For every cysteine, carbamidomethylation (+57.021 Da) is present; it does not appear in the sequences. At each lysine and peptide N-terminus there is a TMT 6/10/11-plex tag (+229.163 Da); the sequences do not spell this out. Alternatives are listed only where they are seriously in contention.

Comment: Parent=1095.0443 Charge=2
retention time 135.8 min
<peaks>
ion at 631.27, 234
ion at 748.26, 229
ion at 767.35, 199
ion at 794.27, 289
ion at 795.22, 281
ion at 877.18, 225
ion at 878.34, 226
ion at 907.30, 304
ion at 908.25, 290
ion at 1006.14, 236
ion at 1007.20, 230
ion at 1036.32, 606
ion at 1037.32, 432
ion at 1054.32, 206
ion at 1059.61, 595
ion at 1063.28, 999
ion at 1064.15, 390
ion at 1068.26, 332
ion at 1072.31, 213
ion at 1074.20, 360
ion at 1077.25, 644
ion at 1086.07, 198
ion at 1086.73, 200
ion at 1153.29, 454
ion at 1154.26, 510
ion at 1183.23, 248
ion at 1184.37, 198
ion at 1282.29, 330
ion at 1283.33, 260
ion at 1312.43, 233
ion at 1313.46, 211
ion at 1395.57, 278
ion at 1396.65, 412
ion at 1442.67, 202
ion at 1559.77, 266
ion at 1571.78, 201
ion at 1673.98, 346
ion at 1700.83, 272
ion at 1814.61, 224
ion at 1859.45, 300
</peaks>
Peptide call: TWNYLEFEEEENK
Chance of being right: 0.99
Alternative assignments: none found
Mods: only the fixed ones; Elemental formula: C94[13C]8H147N19[15N]2O32; Monoisotopic mass: 2188.0730 Da; Precursor mass error: +0.5 ppm; Bonds covered: 7 of 12; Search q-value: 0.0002; Stretches of unproven order: T1-N3, E10-K13
Fragment matches:
| m/z | ion |
|---|---|
| 1036.32 | b6 |
| 1153.29 | y7 |
| 1037.32 | b6 M+1 |
| 1282.29 | y8 |
| 907.30 | b5 |
| 794.27 | b4 |
| 1395.57 | y9 |
| 1283.33 | y8 M+1 |
| 1183.23 | b7 |
| 1006.14 | y6 |
| 631.27 | b3 |
| 1312.43 | b8 |
| 748.26 | y4 |
| 877.18 | y5 |
| 1313.46 | b8 M+1 |
| 1086.73 | precursor-NH3^2+ |
| 1184.37 | b7 M+1 |
| 1086.07 | precursor-H2O^2+ |

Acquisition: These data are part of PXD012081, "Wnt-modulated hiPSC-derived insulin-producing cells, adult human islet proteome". Derived from Homo sapiens. Sample details: run type: fraction series; material: hiPSC-derived pancreatic endocrine cells and adult pancreatic islets (mixed in TMT pool); extract: basic pH reversed-phase peptide fraction. Protease used: trypsin. MS/MS on Orbitrap Fusion, fragmentation by CID. MS2 resolution: low (0.5 m/z tolerance).